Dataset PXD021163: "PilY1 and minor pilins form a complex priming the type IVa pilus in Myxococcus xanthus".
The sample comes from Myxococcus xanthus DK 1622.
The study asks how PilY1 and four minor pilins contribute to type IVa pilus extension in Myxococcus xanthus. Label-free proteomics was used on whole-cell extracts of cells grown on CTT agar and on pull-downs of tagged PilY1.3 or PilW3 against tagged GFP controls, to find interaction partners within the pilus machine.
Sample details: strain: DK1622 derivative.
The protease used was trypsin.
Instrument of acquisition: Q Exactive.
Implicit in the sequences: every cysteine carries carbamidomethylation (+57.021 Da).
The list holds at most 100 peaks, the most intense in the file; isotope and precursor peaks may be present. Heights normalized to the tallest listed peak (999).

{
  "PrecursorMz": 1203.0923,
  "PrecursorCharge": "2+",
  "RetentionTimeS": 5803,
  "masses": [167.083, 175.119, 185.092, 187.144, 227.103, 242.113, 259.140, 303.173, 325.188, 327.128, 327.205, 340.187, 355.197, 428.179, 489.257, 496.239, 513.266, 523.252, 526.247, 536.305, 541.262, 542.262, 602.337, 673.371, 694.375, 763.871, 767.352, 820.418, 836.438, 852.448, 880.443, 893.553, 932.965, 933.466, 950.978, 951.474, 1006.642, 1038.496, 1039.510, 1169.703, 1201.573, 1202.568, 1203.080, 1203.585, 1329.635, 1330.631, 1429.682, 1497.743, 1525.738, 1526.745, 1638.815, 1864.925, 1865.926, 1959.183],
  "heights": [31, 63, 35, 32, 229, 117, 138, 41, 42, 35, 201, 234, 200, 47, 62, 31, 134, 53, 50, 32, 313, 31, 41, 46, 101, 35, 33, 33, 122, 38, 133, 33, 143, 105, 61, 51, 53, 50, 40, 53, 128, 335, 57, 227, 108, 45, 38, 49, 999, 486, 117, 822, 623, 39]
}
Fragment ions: 175.119 (y1 +R), 303.173 (y2 +Q), 489.257 (y3 +W), 602.337 (y4 +L), 673.371 (y5 +A), 836.438 (y6 +Y), 1038.496 (y8 +SD), 1329.635 (y10 +QY), 1525.738 (y12 +PV), 1638.815 (y13 +L), 1864.925 (y15 +PE), 932.965 (y15²⁺), 428.179 (b5), 541.262 (b6 +L), 767.352 (b8 +PE), 880.443 (b9 +L), 523.252 (b6-H2O), 513.266 (a6), 852.448 (a9), 167.083 (internal PS-H2O), 185.092 (internal PS), 227.103 (internal EP), 242.113 (internal PSG), 325.188 (internal PVQ), 340.187 (internal LPE), 355.197 (internal PSGL), 536.305 (internal PELPV), 542.262 (b6 M+1), 933.466 (y15²⁺ M+1), 1330.631 (y10 M+1), 1526.745 (y12 M+1), 1865.926 (y15 M+1)
Shortlist:
  GEPSGLPELPVQYSDYALWQR (prob. 99%)
Calculated mass: 2404.1699 Da; Mass error: +0.1 ppm; Matched intensity: 75%; From protein: Non-ribosomal peptide synthase (MXAN_4414, Q1D438); Position in protein: 1921-1941